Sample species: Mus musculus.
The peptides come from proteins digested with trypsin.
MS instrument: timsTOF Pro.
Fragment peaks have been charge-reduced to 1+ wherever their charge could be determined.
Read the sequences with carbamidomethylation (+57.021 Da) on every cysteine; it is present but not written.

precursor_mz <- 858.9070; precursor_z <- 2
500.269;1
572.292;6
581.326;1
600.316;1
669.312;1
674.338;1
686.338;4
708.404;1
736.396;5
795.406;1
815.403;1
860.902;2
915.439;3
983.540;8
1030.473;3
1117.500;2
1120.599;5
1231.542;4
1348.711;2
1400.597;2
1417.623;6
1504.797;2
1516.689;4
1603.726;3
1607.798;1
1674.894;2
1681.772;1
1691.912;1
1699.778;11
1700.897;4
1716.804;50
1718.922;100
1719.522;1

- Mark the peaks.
  572.292 = y(4); 686.338 = y(5) +N; 915.439 = y(7) +TQ; 1030.473 = y(8) +D; 1117.500 = y(9) +S; 1231.542 = y(10) +N; 1417.623 = y(11) +W; 1516.689 = y(12) +V; 1603.726 = y(13) +S; 600.316 = b(5); 669.312 = y(5)-NH3; 1400.597 = y(11)-NH3; 1716.804 = parent

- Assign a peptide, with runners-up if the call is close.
  ISVWNSDTQNPYHR [high]

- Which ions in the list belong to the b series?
  b5.

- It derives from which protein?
  Gem (Nuclear organelle) associated protein 4 (Gemin4, Q6P6L6), residues 273 to 286.

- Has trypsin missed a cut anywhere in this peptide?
  None were missed.

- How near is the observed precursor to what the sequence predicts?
  The theoretical m/z is 858.9081, which gives an error of -1.2 ppm.